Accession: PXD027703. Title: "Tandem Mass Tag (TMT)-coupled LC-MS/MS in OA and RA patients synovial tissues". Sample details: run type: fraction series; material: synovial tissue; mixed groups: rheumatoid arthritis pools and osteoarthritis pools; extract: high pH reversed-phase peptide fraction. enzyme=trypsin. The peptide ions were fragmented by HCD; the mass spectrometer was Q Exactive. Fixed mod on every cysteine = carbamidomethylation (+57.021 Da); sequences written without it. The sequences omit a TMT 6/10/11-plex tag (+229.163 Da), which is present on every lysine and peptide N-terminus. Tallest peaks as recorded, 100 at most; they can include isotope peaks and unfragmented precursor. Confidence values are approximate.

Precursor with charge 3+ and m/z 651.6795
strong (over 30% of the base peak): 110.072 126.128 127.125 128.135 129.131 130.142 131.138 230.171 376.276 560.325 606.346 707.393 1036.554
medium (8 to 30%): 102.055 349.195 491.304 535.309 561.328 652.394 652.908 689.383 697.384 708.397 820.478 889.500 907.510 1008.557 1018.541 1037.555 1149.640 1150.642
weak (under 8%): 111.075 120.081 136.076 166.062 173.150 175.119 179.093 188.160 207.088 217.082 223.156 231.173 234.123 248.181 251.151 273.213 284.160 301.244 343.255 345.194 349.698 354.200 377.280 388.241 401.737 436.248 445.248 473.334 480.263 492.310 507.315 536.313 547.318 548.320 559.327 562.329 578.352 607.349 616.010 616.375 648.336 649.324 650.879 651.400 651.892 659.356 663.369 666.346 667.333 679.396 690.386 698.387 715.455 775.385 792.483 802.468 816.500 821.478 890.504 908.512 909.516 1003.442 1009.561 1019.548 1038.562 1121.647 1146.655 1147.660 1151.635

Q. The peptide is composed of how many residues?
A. Length: 15 residues.

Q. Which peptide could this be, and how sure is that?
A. GFTTAILTNTWLDDR
Estimated confidence: 95%
Not ruled out: none close

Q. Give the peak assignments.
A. 120.081 Imm-F; 126.128 tag reporter; 127.125 tag reporter; 128.135 tag reporter; 129.131 tag reporter; 130.142 tag reporter; 131.138 tag reporter; 175.119 y1; 230.171 tag ion; 231.173 tag ion isotope; 507.315 a3; 535.309 b3; 536.313 b3 isotope; 679.396 a5; 689.383 b5-18; 690.386 b5-18 isotope; 707.393 b5; 708.397 b5 isotope; 792.483 a6; 802.468 b6-18; 820.478 b6; 821.478 b6 isotope; 1003.442 y8-17

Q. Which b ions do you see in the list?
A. b3, b5 and b6.

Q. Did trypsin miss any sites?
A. No.

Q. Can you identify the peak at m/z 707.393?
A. The peak at m/z 707.393 is the ion b5, which here means the first 5 residues (GFTTA), charge 1+.